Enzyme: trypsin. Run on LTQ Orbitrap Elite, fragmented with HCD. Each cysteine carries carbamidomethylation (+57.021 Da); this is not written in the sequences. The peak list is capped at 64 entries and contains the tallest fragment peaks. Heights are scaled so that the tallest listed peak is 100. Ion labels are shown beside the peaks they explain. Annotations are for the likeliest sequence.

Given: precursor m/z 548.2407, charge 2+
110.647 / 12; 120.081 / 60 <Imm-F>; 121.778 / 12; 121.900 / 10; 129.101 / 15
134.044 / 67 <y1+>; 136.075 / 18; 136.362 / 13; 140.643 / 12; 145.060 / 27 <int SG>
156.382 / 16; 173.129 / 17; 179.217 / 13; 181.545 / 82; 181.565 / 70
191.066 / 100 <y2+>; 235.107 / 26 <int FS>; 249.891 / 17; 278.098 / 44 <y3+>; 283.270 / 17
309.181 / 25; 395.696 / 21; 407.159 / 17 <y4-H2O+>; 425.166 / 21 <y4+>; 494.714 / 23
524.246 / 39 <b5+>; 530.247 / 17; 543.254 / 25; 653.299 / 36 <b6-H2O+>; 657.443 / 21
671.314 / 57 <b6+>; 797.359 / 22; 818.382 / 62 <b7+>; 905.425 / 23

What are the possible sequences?
ESHGIFFSGD (almost certain)

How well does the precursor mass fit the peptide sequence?
theoretical_mz=548.2407; error=0.0 ppm.

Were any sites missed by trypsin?
Missed sites: 0.

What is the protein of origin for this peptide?
Macrophage-capping protein (Capg, P24452), residues 37 to 46.

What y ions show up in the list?
y1, y2, y3 and y4.